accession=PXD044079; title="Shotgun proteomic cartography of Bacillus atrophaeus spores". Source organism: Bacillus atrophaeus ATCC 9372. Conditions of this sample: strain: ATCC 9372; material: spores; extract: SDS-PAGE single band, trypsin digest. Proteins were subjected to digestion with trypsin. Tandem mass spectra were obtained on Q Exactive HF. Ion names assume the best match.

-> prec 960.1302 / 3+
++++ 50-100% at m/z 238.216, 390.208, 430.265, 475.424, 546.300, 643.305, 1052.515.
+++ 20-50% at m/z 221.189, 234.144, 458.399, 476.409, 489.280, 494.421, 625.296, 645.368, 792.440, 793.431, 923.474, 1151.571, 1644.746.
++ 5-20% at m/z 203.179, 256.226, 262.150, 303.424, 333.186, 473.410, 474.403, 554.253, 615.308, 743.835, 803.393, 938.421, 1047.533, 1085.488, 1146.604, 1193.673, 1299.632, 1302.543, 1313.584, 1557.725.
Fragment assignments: y(6) at 546.30; y(10) at 1052.52; y(4) at 390.21; b(8) at 643.31; y(7) at 645.37; y(8) at 792.44; y(9) at 923.47; b(8)-H2O at 625.30; y(11) at 1151.57; y(5) at 489.28; y(16) at 1644.75; y(3) at 333.19; a(8) at 615.31; y(15) at 1557.73; y(2) at 262.15
Likeliest peptide: ASAGEAGVPFFSISGSDFVEMFVGVGASR
ID confidence: very likely
Modified residues: none; Elemental formula: C129H192N32O41S; Theoretical neutral mass: 2877.3643 Da; Matched intensity: 44%; Bonds covered: 13 of 28; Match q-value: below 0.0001; Source protein: ATP-dependent zinc metalloprotease FtsH (ftsH, A0ABN3ZFS3); Position in protein: 213-241; Observed mass: 2877.369 Da; Residues the ladder does not order: A1-V8, P9-I13, G15-F18, S28-R29